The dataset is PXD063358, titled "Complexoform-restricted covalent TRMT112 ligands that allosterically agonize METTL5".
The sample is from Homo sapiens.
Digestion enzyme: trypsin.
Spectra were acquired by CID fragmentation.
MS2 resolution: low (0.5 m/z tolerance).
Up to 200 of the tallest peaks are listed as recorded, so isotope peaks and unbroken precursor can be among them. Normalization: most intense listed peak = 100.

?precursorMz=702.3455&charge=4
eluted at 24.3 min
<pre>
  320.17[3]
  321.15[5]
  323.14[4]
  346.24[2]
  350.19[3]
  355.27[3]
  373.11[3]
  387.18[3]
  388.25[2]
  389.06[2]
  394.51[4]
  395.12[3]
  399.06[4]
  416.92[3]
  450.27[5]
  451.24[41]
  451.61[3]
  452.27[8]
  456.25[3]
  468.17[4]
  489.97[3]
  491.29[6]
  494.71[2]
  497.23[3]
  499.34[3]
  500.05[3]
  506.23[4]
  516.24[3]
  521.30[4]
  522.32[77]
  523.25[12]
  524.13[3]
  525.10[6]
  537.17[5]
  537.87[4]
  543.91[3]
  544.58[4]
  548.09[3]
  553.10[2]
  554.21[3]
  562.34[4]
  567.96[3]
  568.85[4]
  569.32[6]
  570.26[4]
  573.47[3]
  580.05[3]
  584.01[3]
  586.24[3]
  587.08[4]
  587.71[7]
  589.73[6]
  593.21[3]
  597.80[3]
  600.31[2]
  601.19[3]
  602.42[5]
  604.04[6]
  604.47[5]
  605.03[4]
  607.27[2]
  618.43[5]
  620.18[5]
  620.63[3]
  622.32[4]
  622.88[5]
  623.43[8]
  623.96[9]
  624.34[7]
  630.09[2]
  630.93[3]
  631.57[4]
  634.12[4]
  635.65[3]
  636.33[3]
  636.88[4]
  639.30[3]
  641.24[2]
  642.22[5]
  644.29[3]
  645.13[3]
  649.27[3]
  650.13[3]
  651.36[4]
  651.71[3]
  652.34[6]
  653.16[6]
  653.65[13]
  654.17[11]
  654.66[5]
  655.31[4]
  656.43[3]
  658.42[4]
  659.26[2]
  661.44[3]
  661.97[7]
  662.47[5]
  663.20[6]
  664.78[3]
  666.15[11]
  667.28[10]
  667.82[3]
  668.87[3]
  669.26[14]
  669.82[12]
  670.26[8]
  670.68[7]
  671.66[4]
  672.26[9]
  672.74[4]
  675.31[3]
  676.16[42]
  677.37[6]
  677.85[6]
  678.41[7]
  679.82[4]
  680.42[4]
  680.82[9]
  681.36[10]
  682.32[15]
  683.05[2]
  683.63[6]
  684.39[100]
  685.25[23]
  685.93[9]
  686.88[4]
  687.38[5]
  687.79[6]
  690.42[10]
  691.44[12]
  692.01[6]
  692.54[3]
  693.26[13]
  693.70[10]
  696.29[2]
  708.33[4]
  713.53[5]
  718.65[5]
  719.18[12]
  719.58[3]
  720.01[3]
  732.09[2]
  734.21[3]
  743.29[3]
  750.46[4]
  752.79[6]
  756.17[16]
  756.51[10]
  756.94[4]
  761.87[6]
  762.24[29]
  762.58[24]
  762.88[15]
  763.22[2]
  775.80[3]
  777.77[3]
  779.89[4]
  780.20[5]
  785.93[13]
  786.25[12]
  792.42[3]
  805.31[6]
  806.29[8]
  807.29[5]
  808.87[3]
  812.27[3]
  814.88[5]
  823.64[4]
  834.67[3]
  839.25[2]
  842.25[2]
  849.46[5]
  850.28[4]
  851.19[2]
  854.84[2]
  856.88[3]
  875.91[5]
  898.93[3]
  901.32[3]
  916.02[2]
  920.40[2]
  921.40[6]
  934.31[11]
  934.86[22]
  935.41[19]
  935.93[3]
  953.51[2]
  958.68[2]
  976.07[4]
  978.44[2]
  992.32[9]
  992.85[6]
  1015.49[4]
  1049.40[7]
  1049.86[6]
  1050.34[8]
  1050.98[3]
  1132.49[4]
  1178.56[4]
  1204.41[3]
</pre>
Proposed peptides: {"(+304.21)-EADGEQDEEEK(+304.21)DDGEAK(+304.21)": "99%"}
Mods: a TMTpro tag on the N-terminus, a TMTpro tag on K11 and a TMTpro tag on K17; Chemical formula: C97[13C]21H187N23[15N]6O48; Theoretical neutral mass: 2805.3610 Da; Error: -2.9 ppm; Matched intensity: 19%; Bonds covered: 10 of 16; Stretches of unproven order: E1-E5
What each peak is: 522.32 = y(2); 451.24 = y(1); 934.86 = b(11)^2; 691.44 = y(4)-NH3; 523.25 = y(2) isotope; 719.18 = b(10)^2; 934.31 = b(6); 654.17 = b(9)^2; 690.42 = y(4)-H2O; 685.93 = y(7)^2; 806.29 = b(5); 1049.40 = b(7); 807.29 = b(5) isotope; 651.36 = y(3); 708.33 = y(4)